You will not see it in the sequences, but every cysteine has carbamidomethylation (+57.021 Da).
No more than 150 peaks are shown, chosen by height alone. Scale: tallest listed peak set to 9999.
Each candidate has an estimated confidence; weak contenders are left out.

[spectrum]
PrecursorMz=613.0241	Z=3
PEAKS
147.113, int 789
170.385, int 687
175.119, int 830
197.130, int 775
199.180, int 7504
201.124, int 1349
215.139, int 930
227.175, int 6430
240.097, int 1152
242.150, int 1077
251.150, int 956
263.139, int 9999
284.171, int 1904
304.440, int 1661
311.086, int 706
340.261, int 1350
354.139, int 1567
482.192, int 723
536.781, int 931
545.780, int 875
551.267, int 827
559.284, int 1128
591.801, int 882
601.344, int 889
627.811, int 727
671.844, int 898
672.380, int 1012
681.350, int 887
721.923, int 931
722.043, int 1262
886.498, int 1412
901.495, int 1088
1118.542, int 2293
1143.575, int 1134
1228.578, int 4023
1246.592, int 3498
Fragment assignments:
147.113  y1 +K
284.171  y2 +H
601.344  y5 +GFI
672.380  y6 +A
1143.575  y10
227.175  b2 +LL
340.261  b3 +I
627.811  y11-NH3(2+)
199.180  a2
242.150  int IAG
Matches: {"LLIIIQNEDIAGFIHK": 0.90}
Mods: none
Chemical formula: C86H141N21O23
Share of listed intensity explained: 35%
Bonds covered: 7 of 15
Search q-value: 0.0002
Protein: Protein TASOR (TASOR, Q9UK61)
Location: 1275-1290
Protein's organism: Homo sapiens
Observed mass: 1836.050 Da

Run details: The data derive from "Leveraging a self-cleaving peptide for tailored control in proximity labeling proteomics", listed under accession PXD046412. The sample derives from Homo sapiens. Recorded for this sample: material: cells; extract: streptavidin pull-down of biotinylated proteins. The digest was prepared with trypsin. Instrument for these spectra: Q Exactive HF. Note that fragments of known charge are reported as if singly charged.